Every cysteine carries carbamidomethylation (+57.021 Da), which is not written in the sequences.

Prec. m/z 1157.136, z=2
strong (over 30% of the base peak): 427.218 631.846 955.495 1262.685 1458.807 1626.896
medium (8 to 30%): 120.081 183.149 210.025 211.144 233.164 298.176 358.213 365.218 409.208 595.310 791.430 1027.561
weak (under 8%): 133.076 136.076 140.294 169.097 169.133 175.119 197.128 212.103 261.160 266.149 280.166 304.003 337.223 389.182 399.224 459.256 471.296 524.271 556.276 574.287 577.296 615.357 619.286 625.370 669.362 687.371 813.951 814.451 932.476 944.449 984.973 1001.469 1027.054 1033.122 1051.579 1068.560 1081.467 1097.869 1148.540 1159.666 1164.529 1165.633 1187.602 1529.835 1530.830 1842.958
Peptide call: FIPLSEPAPVPPIPNEQQLAR, 0.99
Elemental formula: C107H169N27O30 | Backbone bonds with an ion: 11 of 20 | Protein match: COP9 signalosome complex subunit 8 (COPS8, Q99627) | Precursor neutral mass: 2312.257 Da | Residues whose order the peaks leave open: F1-I2, S5-E6, P9-V10, P12-I13, P14-E16, Q17-A20
Fragment matches: Imm-F 120.081, internal PA 169.097, internal PV-CO 169.133, y1 175.119, internal IP-CO 183.149, internal PV 197.128, internal IP 211.144, internal PN 212.103, a2 233.164, b2 261.160, internal PAP 266.149, internal PLS-H2O 280.166, internal PLS 298.176, b3 358.213, internal PAPV 365.218, internal PLSE 427.218, b4 471.296, internal PLSEP 524.271, internal PLSEPA 595.310, y5 615.357, y11^2 631.846, b6-H2O 669.362, b6 687.371, y15^2 813.951, y15^2 isotope 814.451, y8 955.495, y19^2 1027.054, y19^2 isotope 1027.561, b10 1051.579, y10 1165.633, y11 1262.685, y13 1458.807, y14 1529.835, y14 isotope 1530.830, y15 1626.896, y17 1842.958

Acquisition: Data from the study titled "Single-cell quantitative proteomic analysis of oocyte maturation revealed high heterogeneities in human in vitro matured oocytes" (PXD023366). Source species: Homo sapiens. Recorded for this sample: material: oocyte (single cell); time: metaphase II; treatment: in vivo maturation. The digestion used trypsin. Instrument = Q Exactive HF; fragmentation = HCD.